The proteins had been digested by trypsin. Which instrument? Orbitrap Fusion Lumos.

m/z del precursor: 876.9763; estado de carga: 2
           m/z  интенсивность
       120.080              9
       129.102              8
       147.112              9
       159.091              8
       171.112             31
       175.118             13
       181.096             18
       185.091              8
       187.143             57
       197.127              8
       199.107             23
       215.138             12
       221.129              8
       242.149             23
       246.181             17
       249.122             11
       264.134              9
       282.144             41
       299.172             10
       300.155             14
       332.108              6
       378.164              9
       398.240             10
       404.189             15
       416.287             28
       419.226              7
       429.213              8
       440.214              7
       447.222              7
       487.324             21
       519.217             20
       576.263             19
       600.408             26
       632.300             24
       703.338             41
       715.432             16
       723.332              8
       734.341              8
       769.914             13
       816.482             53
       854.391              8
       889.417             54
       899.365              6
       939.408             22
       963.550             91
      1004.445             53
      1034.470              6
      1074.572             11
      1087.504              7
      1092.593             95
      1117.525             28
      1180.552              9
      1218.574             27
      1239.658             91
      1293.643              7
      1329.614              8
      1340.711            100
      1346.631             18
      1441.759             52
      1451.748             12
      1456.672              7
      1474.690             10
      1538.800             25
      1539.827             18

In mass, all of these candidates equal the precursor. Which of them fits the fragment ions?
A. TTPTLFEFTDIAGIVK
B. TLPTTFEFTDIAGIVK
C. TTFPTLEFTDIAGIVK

B, which is TLPTTFEFTDIAGIVK.

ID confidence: highly likely, 90%
Alternative assignments: TIPTTFEFTDIAGIVK (less likely, 5%)
Peak annotations (best match):
120.08 imm(F)
129.10 y1-H2O
147.11 y1
171.11 internal-GI
181.10 internal-PT-H2O
187.14 a2
197.13 b2-H2O
199.11 internal-PT
215.14 b2
221.13 internal-TF-CO
242.15 internal-IAG
246.18 y2
249.12 internal-TF
282.14 internal-PTT-H2O
300.16 internal-PTT
378.16 internal-TFE
416.29 y4
447.22 internal-PTTF
487.32 y5
576.26 internal-PTTFE
600.41 y6
715.43 y7
723.33 internal-PTTFEF
769.91 y14^2
816.48 y8
963.55 y9
1074.57 y10-H2O
1092.59 y10
1239.66 y11
1340.71 y12
1441.76 y13
1538.80 y14